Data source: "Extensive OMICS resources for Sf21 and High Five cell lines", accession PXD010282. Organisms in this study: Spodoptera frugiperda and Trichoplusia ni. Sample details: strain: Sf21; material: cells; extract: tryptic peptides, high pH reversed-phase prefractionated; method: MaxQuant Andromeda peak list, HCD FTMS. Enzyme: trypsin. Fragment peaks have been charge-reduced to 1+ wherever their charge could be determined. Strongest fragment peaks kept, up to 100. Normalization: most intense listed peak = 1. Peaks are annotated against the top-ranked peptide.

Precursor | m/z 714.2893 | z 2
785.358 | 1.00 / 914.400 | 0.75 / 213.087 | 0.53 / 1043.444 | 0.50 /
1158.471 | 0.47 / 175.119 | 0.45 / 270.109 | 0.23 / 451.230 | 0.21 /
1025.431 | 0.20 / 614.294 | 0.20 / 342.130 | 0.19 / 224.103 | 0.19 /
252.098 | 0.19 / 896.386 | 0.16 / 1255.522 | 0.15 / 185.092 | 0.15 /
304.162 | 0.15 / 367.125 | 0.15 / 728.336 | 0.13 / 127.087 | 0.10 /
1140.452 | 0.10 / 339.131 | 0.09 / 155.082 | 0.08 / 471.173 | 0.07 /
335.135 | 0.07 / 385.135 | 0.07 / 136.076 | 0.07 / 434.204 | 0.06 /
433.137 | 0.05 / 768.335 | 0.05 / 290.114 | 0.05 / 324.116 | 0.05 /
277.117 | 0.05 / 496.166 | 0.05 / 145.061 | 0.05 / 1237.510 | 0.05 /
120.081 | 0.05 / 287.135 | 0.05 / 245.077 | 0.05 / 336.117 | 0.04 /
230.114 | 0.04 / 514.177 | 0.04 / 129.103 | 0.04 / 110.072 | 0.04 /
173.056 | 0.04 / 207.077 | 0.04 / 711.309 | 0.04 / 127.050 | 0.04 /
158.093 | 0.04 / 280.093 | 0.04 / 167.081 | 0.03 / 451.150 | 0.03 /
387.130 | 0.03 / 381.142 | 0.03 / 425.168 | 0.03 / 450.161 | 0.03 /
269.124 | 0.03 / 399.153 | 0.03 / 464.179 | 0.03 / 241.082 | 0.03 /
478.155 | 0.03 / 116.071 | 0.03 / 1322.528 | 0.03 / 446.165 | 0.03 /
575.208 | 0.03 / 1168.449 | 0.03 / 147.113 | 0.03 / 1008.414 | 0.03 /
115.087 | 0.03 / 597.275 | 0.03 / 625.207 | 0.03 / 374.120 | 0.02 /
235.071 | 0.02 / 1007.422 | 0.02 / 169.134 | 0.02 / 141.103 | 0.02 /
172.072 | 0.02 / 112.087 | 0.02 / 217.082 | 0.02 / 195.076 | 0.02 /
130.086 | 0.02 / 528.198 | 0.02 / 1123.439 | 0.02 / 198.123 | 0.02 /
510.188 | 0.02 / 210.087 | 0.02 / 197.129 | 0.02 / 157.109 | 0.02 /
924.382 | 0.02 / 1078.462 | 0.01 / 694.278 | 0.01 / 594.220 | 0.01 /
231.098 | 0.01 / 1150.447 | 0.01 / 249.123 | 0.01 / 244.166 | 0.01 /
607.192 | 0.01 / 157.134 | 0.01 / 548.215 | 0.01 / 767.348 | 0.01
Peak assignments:
175.119 → y(1) +R
304.162 → y(2) +E
451.230 → y(3) +F
614.294 → y(4) +Y
728.336 → y(5) +N
785.358 → y(6) +G
914.400 → y(7) +E
1043.444 → y(8) +E
1158.471 → y(9) +D
1255.522 → y(10) +P
173.056 → b(2) +DG
270.109 → b(3) +P
385.135 → b(4) +D
514.177 → b(5) +E
157.109 → y(1)-H2O
158.093 → y(1)-NH3
287.135 → y(2)-NH3
434.204 → y(3)-NH3
711.309 → y(5)-NH3
767.348 → y(6)-H2O
768.335 → y(6)-NH3
896.386 → y(7)-H2O
1025.431 → y(8)-H2O
1140.452 → y(9)-H2O
1237.510 → y(10)-H2O
252.098 → b(3)-H2O
367.125 → b(4)-H2O
496.166 → b(5)-H2O
625.207 → b(6)-H2O
145.061 → a(2)
127.087 → internal GP-CO
155.082 → internal GP
172.072 → internal GN
185.092 → internal PD-CO
213.087 → internal PD
217.082 → internal DE-CO
245.077 → internal DE
249.123 → internal FE-CO
277.117 → internal FE
324.116 → internal PDE-H2O
335.135 → internal GNY
342.130 → internal PDE
374.120 → internal DEE
399.153 → internal GPDE
464.179 → internal EGNY
471.173 → internal PDEE
112.087 → imm R-NH3
120.081 → imm F
136.076 → imm Y
Call: DGPDEEGNYFER
Probability: 0.99
Share of listed intensity explained: 82%; Bond coverage: 10 of 11; Observed mass: 1426.564 Da